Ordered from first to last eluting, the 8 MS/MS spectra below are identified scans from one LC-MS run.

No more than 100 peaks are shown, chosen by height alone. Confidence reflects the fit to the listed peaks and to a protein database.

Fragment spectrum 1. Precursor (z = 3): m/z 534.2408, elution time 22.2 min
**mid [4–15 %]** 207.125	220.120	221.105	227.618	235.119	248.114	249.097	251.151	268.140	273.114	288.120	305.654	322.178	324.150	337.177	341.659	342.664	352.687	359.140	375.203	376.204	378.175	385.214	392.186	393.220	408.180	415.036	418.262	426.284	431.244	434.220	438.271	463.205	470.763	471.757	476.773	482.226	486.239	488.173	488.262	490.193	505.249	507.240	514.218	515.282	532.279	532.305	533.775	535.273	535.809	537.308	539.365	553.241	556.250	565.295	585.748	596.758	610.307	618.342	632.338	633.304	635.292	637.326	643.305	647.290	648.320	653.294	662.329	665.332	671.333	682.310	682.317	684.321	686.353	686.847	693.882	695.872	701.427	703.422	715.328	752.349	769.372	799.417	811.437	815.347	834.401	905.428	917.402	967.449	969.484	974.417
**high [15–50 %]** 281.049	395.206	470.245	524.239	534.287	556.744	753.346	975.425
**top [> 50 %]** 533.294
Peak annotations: y3 +GYR = 395.206, y4 +E = 524.239, y5 +E = 653.294, y7 +TY = 917.402, y8 +G = 974.417, y9++ +H = 556.250, y11++ +AL = 648.320, b7 = 684.321, b7++ = 342.664, y3-NH3 = 378.175, y5-H2O = 635.292, b4-H2O = 359.140
Candidate: SM[+15.9949]AALHGTYEEGYR (90%)

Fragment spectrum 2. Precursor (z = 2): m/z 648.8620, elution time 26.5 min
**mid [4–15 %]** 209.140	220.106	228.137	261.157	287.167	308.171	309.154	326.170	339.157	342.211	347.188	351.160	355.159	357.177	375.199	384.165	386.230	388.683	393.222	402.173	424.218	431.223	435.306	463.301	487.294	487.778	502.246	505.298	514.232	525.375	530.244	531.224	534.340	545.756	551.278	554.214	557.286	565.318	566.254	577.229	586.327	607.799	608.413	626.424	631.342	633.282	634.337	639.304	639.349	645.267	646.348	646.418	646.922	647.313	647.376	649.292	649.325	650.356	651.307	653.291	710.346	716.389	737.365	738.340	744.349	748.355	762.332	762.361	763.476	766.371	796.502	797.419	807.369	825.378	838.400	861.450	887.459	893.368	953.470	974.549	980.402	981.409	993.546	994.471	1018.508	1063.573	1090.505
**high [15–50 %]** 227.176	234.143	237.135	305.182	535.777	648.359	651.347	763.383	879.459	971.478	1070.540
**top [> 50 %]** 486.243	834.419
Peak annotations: y2 +SK = 234.143, y3 +A = 305.182, y5 +SL = 505.298, y6 +E = 634.337, y7 +E = 763.383, y8 +A = 834.419, y9 +H = 971.478, y9++ = 486.243, y10 +V = 1070.540, y10++ = 535.777, b2 +LI = 227.176, b4 +VH = 463.301, b5 +A = 534.340, b8 +EES = 879.459, b10 +LA = 1063.573, y3-H2O = 287.167, y5-H2O = 487.294, y9-H2O = 953.470, b8-H2O = 861.450, b8-H2O++ = 431.223, a4 = 435.306, VH-CO internal = 209.140, VH internal = 237.135, VHA internal = 308.171
Candidate: LIVHAEESLASK (99%)

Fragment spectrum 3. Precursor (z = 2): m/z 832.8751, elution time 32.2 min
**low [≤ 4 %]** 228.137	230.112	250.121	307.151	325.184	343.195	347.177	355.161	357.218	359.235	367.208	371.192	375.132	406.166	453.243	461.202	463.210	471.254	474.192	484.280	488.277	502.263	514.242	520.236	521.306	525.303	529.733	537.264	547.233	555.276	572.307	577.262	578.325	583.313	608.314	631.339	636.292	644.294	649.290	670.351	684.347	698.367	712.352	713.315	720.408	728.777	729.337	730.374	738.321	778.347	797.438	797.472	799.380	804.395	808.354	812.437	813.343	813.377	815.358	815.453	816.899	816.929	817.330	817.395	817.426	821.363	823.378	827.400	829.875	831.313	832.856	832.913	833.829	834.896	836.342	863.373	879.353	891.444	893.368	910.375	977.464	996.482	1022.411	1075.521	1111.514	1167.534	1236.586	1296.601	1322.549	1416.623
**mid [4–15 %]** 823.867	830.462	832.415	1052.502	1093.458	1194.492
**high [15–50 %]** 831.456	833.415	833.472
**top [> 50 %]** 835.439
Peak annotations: y5 = 649.290, y6 +E = 778.347, y7 +D = 893.368, y8 +E = 1022.411, y9 +A = 1093.458, y9++ = 547.233, y10 +T = 1194.492, y11 +Q = 1322.549, b2 +QT = 230.112, b3 +I = 343.195, b4 +Q = 471.254, b5 +T = 572.307, b3-H2O = 325.184, b4-H2O = 453.243, b5-NH3 = 555.276, parent-H2O++ = 823.867
Candidate: QTIQTAEDEEVMDR (99%)

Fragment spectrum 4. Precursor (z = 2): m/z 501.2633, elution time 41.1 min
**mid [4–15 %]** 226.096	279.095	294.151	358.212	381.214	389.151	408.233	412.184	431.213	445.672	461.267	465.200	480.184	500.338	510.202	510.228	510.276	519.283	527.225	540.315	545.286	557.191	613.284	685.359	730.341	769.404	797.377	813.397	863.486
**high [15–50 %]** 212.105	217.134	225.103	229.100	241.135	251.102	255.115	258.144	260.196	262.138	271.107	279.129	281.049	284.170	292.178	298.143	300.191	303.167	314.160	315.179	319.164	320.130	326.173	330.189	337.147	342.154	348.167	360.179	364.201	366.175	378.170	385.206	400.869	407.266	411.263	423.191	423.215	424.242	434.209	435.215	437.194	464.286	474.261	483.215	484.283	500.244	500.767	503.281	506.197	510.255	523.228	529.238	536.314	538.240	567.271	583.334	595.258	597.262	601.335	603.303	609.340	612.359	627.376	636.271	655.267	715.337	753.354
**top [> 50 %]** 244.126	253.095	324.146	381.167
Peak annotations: y2 +IK = 260.196, y3 +F = 407.266, y4 +G = 464.286, y5 +H = 601.335, b4 = 538.240, b5 +G = 595.258
Candidate: DVWHGFIK (90%)

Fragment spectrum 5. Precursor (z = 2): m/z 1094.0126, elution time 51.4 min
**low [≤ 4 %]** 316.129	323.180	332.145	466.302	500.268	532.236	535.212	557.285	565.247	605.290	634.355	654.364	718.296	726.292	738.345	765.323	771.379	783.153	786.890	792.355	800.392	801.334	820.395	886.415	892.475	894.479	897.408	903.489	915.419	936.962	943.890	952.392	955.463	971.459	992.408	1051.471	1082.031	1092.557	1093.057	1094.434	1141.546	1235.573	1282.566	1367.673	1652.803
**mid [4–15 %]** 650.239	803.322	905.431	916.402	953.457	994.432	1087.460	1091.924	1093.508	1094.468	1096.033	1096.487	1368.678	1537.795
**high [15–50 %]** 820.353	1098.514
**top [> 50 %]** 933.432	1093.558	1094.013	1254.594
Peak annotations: y10 = 953.457, y13 +PGF = 1254.594, y14 +I = 1367.673, y16 +GL = 1537.795, y17 +D = 1652.803, y19++ +GY = 936.962, b5 = 535.212, b6 +D = 650.239, b8 +GL = 820.353, b9 +I = 933.432, b8-NH3 = 803.322, b9-H2O = 915.419, b9-NH3 = 916.402, a8 = 792.355, a9 = 905.431, parent++ = 1094.013, y14 iso1 = 1368.678
Candidate: NEAGYDGLIPGFGGSTQTTSSK (90%)

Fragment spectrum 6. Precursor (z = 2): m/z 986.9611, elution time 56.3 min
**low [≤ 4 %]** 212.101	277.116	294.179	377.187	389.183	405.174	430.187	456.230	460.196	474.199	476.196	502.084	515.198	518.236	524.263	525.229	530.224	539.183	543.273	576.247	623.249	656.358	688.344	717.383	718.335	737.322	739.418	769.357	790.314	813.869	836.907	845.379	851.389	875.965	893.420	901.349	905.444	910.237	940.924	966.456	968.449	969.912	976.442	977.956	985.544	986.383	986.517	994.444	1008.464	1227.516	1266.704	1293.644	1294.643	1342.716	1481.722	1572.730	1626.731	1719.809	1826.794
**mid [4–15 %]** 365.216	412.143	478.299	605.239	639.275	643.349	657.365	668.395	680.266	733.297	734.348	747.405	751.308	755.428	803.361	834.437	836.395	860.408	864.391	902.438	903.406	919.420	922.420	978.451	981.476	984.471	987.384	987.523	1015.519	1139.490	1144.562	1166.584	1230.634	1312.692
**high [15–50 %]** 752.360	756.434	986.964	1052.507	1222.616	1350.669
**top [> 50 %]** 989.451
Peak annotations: y2 +FK = 294.179, y3 +A = 365.216, y4 +I = 478.299, y7 +PGD = 747.405, y8 +S = 834.437, y9 +M[+15.9949] = 981.476, y10 +A = 1052.507, y12 +GL = 1222.616, y13 +A = 1293.644, y14 +G = 1350.669, y15 +M = 1481.722, b4 = 405.174, b6 +SM = 623.249, b7 +G = 680.266, b8 +A = 751.308, b12 = 1139.490, b19 = 1826.794, y10-NH3++ = 518.236, b5-H2O = 474.199, b6-H2O = 605.239, b8-H2O = 733.297, b9-H2O = 790.314, b10-H2O = 903.406, parent-H2O++ = 977.956, parent-NH3++ = 978.451, parent++ = 986.964, GLAM[+15.9949] internal = 389.183, y13 iso1 = 1294.643
Candidate: GAFESMGAGLAM[+15.9949]SPGDIAFK (99%)

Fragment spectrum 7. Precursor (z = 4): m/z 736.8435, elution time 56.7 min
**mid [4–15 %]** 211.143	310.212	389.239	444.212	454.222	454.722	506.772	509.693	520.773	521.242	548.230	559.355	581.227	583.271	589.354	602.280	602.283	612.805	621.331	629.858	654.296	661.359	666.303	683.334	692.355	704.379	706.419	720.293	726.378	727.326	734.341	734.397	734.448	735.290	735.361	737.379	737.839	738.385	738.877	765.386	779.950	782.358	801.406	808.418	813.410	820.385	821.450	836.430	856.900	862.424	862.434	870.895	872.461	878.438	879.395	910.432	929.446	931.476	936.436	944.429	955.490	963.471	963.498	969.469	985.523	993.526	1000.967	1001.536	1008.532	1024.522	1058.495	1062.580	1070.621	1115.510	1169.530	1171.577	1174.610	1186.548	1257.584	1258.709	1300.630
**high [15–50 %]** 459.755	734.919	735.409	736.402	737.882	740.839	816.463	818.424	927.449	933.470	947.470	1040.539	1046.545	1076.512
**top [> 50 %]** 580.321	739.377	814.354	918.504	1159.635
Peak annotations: y3 +LEK = 389.239, y5 +SI = 589.354, y6 +D = 704.379, y7 +N = 818.424, y8 +E = 947.470, y9 +E = 1076.512, b5 = 581.227, b12++ = 683.334, b13++ +D = 740.839, b14++ +M[+15.9949] = 814.354, b15++ +L = 870.895, y7-NH3 = 801.406, y8-H2O = 929.446, y9-H2O = 1058.495, y10-H2O = 1186.548, y11-NH3 = 1300.630
Candidate: DQHEASALRDELDM[+15.9949]LQEENDSILEK (99%)

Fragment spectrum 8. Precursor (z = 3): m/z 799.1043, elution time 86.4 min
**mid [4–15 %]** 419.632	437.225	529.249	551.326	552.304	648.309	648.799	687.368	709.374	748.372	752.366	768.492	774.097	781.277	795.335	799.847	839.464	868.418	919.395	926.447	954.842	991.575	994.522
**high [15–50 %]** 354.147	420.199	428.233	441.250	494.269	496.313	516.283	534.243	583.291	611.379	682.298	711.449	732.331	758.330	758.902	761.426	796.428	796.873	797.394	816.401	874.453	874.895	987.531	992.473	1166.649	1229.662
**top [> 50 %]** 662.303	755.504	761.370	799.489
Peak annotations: y3 +MNR = 420.199, y4 +N = 534.243, y5 +Q = 662.303, y6 +V = 761.370, y7 +L = 874.453, y8 +L = 987.531, y8++ = 494.269, y10 +LE = 1229.662, b6 = 611.379, b11 = 1166.649
Candidate: VLVDALVENNVLELLVQNMNR (90%)

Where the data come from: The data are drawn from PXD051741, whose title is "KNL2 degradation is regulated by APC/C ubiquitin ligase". Organism(s): Arabidopsis thaliana. The study asks how the kinetochore protein KNL2 is degraded in Arabidopsis and tests the role of the APC/C ubiquitin ligase. Tagged KNL2 was affinity-purified from Arabidopsis suspension cells, and the co-purified proteins were identified by gel-based LC-MS/MS to find interaction partners, including ubiquitin-pathway proteins. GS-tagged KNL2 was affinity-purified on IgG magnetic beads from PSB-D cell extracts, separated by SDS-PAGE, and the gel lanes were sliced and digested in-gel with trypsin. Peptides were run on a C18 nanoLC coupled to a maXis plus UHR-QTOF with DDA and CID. Experimental condition: extract: IgG bead affinity purification, in-gel tryptic digest. Proteolysis: trypsin. The peptides were measured on maXis.